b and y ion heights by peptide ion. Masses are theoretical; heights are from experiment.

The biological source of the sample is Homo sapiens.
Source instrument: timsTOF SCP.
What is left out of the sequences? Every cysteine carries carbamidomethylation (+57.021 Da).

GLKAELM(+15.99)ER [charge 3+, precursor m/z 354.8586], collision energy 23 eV
1. 150.108 111 b3++
2. 451.197 852 y3
3. 499.287 876 b5
4. 564.281 1000 y4
5. 693.324 827 y5
6. 764.361 629 y6

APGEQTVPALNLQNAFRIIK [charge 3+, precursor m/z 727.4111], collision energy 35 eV
1. 355.161 777 b4
2. 373.281 561 y3
3. 374.247 586 y6++
4. 483.220 630 b5
5. 495.298 236 y8++
6. 529.382 458 y4
7. 551.840 567 y9++
8. 584.267 465 b6
9. 665.404 554 y11++
10. 676.450 866 y5
11. 683.336 630 b7
12. 747.488 376 y6
13. 749.449 644 y13++
14. 780.389 439 b8
15. 798.983 917 y14++
16. 849.507 567 y15++
17. 851.426 178 b9
18. 861.531 529 y7
19. 913.536 580 y16++
20. 964.510 1000 b10
21. 989.589 561 y8
22. 1006.568 663 y18++
23. 1017.560 879 b19++
24. 1055.094 376 y19++

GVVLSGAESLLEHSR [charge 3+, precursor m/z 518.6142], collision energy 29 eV
1. 399.210 363 y3
2. 528.253 994 y4
3. 549.781 706 y10++
4. 593.297 469 y11++
5. 641.337 1000 y5
6. 649.839 625 y12++
7. 699.373 619 y13++
8. 754.421 69 y6
9. 841.453 494 y7
10. 970.495 431 y8
11. 1041.532 500 y9
12. 1098.554 363 y10
13. 1185.586 350 y11

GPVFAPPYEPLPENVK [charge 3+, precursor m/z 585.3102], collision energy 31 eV
1. 293.663 333 y5++
2. 360.224 265 y3
3. 398.732 584 y7++
4. 401.218 399 b4
5. 472.255 223 b5
6. 569.308 172 b6
7. 586.320 1000 y5
8. 593.311 519 y10++
9. 641.838 323 y11++
10. 666.361 433 b7
11. 699.404 189 y6
12. 796.456 192 y7
13. 829.424 258 b8
14. 925.499 289 y8
15. 958.467 110 b9

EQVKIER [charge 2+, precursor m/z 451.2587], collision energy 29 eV
1. 258.108 353 b2
2. 304.162 647 y2
3. 417.246 1000 y3
4. 545.341 595 y4
5. 598.356 405 b5
6. 644.409 484 y5
7. 727.398 579 b6

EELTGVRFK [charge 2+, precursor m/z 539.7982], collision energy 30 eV
1. 259.092 746 b2
2. 372.177 580 b3
3. 450.282 952 y3
4. 473.224 556 b4
5. 549.351 476 y4
6. 606.372 746 y5
7. 707.420 611 y6
8. 785.415 254 b7
9. 820.504 1000 y7
10. 932.484 484 b8